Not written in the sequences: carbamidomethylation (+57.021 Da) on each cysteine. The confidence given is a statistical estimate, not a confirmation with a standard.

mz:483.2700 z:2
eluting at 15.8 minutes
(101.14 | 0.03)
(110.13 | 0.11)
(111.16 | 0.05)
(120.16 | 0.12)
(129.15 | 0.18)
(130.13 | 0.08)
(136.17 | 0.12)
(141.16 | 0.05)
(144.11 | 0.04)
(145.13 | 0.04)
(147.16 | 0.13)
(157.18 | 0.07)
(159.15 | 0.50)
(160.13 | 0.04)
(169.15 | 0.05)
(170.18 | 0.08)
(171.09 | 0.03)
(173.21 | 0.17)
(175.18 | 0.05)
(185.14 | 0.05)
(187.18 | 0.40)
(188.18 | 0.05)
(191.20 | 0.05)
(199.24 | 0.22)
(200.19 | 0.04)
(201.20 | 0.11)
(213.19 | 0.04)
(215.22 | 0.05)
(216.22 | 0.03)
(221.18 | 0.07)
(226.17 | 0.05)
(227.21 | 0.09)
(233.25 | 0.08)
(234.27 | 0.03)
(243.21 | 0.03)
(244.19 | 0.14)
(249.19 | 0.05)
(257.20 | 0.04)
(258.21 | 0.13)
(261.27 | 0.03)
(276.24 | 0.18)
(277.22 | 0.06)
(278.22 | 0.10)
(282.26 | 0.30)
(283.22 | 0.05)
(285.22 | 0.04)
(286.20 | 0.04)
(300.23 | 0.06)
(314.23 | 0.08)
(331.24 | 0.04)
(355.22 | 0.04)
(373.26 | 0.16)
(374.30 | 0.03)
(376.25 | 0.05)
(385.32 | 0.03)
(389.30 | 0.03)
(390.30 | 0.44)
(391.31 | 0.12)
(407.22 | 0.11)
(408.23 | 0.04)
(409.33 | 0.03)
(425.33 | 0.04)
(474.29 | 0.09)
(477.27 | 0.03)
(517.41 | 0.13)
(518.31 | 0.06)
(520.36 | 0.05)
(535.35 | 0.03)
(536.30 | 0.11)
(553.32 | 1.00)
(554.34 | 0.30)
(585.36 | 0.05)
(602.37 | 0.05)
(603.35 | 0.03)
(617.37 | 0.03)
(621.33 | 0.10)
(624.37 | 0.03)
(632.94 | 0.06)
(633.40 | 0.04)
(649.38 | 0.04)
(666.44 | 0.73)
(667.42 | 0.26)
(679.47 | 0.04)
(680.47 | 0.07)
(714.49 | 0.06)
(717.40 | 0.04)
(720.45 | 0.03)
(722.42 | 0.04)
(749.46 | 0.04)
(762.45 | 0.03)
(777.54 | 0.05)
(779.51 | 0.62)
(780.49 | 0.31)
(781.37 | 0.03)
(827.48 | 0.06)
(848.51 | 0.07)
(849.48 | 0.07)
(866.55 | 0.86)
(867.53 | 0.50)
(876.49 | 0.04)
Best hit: VSLIYNEK
ID confidence: 99%
Formula: C44H72N10O14; Calculated monoisotopic mass: 964.5229 Da; Matched intensity: 65%; Cleavages seen: 7 of 7; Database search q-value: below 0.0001; Source protein: D-alanine--D-alanine ligase (Nmar_1008, A9A3H2); Precursor neutral mass: 964.525 Da
Peak identities:
- 129.15: y1-H2O
- 136.17: imm. Y
- 147.16: y1
- 159.15: a2
- 169.15: b2-H2O
- 170.18: b2-NH3
- 187.18: b2
- 258.21: y2-H2O
- 276.24: y2
- 282.26: b3-H2O
- 300.23: b3
- 373.26: y3-NH3
- 374.30: y3-NH3+i
- 390.30: y3
- 391.31: y3+i
- 474.29: prec-H2O^2
- 535.35: y4-H2O
- 536.30: y4-NH3
- 553.32: y4
- 554.34: y4+i
- 649.38: y5-NH3
- 666.44: y5
- 667.42: y5+i
- 762.45: y6-NH3
- 779.51: y6
- 780.49: y6+i
- 848.51: y7-H2O
- 866.55: y7
- 867.53: y7+i

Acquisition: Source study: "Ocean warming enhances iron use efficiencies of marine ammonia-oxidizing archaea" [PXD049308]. The sample derives from Nitrosopumilus maritimus SCM1. Sample details: strain: SCM1; material: whole cells; medium: trace metal clean medium with 1 mM ammonia. Peptides were produced with trypsin as the protease. The spectra were recorded on Orbitrap Fusion. MS2 resolution: low (0.5 m/z tolerance).